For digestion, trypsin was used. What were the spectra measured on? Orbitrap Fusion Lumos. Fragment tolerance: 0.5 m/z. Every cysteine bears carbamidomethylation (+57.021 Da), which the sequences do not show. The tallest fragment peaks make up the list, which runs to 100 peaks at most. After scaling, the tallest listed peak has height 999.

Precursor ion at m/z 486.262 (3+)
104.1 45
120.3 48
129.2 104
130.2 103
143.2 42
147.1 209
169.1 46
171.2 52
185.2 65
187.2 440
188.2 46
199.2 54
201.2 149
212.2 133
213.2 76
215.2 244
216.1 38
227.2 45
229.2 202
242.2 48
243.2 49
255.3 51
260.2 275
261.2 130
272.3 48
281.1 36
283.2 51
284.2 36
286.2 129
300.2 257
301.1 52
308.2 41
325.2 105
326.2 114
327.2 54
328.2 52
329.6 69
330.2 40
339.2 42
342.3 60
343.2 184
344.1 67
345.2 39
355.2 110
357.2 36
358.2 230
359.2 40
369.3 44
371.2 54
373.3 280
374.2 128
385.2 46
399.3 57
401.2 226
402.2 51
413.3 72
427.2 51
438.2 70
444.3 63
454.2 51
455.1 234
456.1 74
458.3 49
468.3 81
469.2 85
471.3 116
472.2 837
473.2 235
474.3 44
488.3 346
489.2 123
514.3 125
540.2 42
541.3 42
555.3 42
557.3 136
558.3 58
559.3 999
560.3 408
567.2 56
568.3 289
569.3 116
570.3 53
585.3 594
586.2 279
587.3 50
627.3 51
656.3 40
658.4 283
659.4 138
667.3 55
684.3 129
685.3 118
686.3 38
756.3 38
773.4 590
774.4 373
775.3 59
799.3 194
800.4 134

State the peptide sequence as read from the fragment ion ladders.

A precursor at m/z 486.262 with charge 3+ means a neutral mass of 1455.764 Da.

y series, read from the C-terminus, starting from water plus a proton (19.018):
y1 147.1: +128.1 = K/Q
y2 260.2: +113.1 = L/I
y3 373.3: +113.1 = L/I
y4 488.3: +115.0 = D
y5 559.3: +71.0 = A
y6 658.4: +99.1 = V
y7 773.4: +115.0 = D
From the end of the y ladder to the whole peptide (MH+): 683.4 = an unread stretch

b ladder as read from the N-terminus, with a proton (1.007) as the base:
b2 212.2: +211.2 = a gap (could be N + P, in either order)
b3 343.2: +131.0 = M
b4 472.2: +129.0 = E
b5 585.3: +113.1 = L/I
b6 684.3: +99.0 = V
b7 799.3: +115.0 = D

So far the sequence reads [gap 211.2]MELVDVADLL(K/Q), with masses in place of the unread parts. Leu and Ile weigh the same, so both are written L.

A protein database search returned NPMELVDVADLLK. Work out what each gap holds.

NP accounts for the 211.2 gap (calc. 211.096).
Whole peptide: calculated 1455.764 Da, measured 1455.764.

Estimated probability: 99%
Assigned peaks: {"559.3": "y5", "472.2": "b4", "585.3": "b5", "773.4": "y7", "187.2": "y3^2+", "560.3": "y5 iso1", "774.4": "y7 iso1", "488.3": "y4", "568.3": "b5-NH3", "658.4": "y6", "373.3": "y3", "586.2": "b5 iso1", "260.2": "y2", "473.2": "b4 iso1", "147.1": "y1", "799.3": "b7", "343.2": "b3", "659.4": "y6 iso1", "557.3": "a5", "212.2": "b2", "684.3": "b6", "489.2": "y4 iso1", "569.3": "b5-NH3 iso1", "471.3": "y4-NH3", "325.2": "b3-H2O", "567.2": "b5-H2O", "454.2": "b4-H2O", "242.2": "y2-H2O", "104.1": "imm(M)"}